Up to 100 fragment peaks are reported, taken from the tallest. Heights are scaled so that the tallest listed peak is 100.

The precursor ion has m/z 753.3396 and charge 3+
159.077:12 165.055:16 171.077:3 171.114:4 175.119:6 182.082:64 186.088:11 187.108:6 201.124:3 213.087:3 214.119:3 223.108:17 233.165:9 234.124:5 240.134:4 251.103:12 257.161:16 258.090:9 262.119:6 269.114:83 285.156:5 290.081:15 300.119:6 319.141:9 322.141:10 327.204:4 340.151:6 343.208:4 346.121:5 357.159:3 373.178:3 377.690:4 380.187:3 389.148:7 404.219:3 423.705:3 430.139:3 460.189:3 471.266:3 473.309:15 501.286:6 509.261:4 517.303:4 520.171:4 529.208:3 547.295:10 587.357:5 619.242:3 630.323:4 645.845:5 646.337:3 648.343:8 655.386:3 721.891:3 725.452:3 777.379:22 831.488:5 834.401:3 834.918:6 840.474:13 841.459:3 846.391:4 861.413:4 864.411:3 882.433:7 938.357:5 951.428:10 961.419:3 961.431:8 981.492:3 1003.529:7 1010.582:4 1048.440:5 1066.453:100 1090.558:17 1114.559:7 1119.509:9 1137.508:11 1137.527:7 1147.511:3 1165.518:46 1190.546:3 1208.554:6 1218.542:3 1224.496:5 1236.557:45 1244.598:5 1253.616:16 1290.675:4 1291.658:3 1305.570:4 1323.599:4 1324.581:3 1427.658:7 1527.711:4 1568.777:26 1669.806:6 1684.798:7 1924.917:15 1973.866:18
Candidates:
  AGGVC[+57.0215]EGTVC[+71.0371]YSGDMLNPTKK [toss-up, 40%]
Identified fragments: b3 at 186.088 | a4 at 257.161 | b4 at 285.156 | y4 at 473.309 | y5 at 587.357 | y7 at 831.488 | y15-NH3^2+ at 834.401 | y9 at 1003.529 | y10 at 1090.558 | y11 at 1253.616 | y12 at 1427.658 | y15 at 1684.798 | y17 at 1973.866

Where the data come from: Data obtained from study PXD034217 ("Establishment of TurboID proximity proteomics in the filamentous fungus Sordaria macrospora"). Biological source: Sordaria macrospora. The protein sample was treated with trypsin for digestion. Analysis was carried out on Q Exactive HF. Processing: isotope clusters collapsed and converted to charge 1; other peaks left as measured.